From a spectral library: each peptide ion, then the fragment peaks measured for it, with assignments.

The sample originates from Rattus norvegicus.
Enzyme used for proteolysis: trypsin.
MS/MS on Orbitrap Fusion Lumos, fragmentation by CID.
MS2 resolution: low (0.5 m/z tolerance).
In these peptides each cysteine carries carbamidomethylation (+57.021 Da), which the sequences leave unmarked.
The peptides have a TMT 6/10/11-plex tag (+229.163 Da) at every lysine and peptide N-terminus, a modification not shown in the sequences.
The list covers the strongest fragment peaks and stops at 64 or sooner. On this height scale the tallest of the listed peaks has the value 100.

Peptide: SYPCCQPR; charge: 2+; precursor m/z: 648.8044
230.17 : 16%
255.23 : 12% = y2-17
272.20 : 9% = y2
289.15 : 8% = a1
299.19 : 3%
317.19 : 27% = b1
359.15 : 3%
377.62 : 4%
400.20 : 4% = y3
434.18 : 4%
452.24 : 19% = a2
462.22 : 11% = b2-18
480.26 : 52% = b2
526.19 : 3%
546.09 : 5%
560.16 : 8%
561.38 : 4%
594.06 : 5%
595.40 : 7%
603.34 : 38%
608.12 : 3%
612.93 : 6%
615.32 : 3%
616.65 : 13%
617.58 : 9%
625.97 : 7%
626.82 : 5%
627.84 : 10%
629.30 : 3%
630.78 : 35%
631.66 : 6%
633.73 : 6%
636.84 : 5%
639.76 : 41% = precursor-18^2
640.42 : 12%
666.78 : 3%
709.29 : 4%
720.25 : 5% = y5
726.25 : 3%
737.37 : 17% = b4
800.36 : 4% = y6-17
806.22 : 4%
817.34 : 100% = y6
818.33 : 6% = y6+i
869.35 : 5% = a5
897.37 : 12% = b5
914.44 : 4%
934.49 : 4%
980.44 : 40% = y7
997.44 : 12% = a6
1007.46 : 6% = b6-18
1025.46 : 60% = b6
1026.41 : 6% = b6+i
1049.43 : 4%
1067.48 : 28%
1068.46 : 3%
1104.47 : 3% = b7-18
1121.36 : 4%
1122.54 : 6% = b7
1138.51 : 22%
1139.56 : 34%
1140.53 : 77%
1141.55 : 12%
1142.49 : 17%
How sure: 0.99